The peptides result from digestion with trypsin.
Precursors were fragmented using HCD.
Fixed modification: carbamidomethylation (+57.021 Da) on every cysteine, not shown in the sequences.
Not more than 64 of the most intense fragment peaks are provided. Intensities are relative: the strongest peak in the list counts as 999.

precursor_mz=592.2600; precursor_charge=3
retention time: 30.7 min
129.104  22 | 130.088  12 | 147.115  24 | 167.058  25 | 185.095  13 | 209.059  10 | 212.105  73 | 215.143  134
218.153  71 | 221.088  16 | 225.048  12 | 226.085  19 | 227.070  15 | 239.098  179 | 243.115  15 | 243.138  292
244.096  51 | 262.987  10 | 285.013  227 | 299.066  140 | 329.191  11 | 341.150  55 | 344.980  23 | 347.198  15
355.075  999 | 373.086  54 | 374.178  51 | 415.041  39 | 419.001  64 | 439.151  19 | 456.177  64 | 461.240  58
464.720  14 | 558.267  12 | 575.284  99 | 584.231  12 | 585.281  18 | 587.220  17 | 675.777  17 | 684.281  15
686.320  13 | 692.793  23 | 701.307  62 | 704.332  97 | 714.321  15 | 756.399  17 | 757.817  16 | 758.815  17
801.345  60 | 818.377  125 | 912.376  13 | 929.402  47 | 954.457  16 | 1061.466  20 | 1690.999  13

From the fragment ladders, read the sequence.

Neutral precursor mass: 1773.758 Da, from m/z 592.2600 at charge 3+.

y series, reading in from the C-terminus, initial value water plus a proton (19.018):
y1 147.115: +128.097 = K
y2 218.153: +71.038 = A
y3 347.198: +129.045 = E
y4 461.240: +114.042 = N
y5 575.284: +114.044 = N
y6 704.332: +129.048 = E
y7 818.377: +114.045 = N
y9 1061.466: +243.089 = a mass that would fit D + Q, or E + N, or G + W
Spacing between the final y ion and MH+: 713.30 = unidentified residues

In the b series, reading runs from the N-terminus and begins at a proton (1.007):
b2 243.138: +242.131 = a mass that would fit E + L/I, or K + N
b3 374.178: +131.040 = M
b5 585.281: +211.103 = a mass that would fit N + P
b6 714.321: +129.040 = E

These steps get as far as (242.131 Da)M(211.103 Da)E(243.089 Da)NENNEAK, leaving the gaps open.

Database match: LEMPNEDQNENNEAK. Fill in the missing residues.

LE accounts for the 242.131 gap (calc. 242.127).
PN accounts for the 211.103 gap (calc. 211.096).
DQ accounts for the 243.089 gap (calc. 243.086).
The peptide's calculated mass is 1773.748 Da.

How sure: confident
Matched peaks:
| m/z | ion |
|---|---|
| 129.104 | y1-H2O |
| 130.088 | y1-NH3 |
| 147.115 | y1 |
| 215.143 | a2 |
| 218.153 | y2 |
| 243.138 | b2 |
| 329.191 | y3-H2O |
| 341.150 | internal PNE |
| 347.198 | y3 |
| 374.178 | b3 |
| 456.177 | internal PNED |
| 461.240 | y4 |
| 464.720 | y8-H2O^2 |
| 575.284 | y5 |
| 585.281 | b5 |
| 686.320 | y6-H2O |
| 692.793 | y12-NH3^2 |
| 701.307 | y12^2 |
| 704.332 | y6 |
| 714.321 | b6 |
| 757.817 | y13-H2O^2 |
| 801.345 | y7-NH3 |
| 818.377 | y7 |
| 929.402 | y8-NH3 |
| 1061.466 | y9 |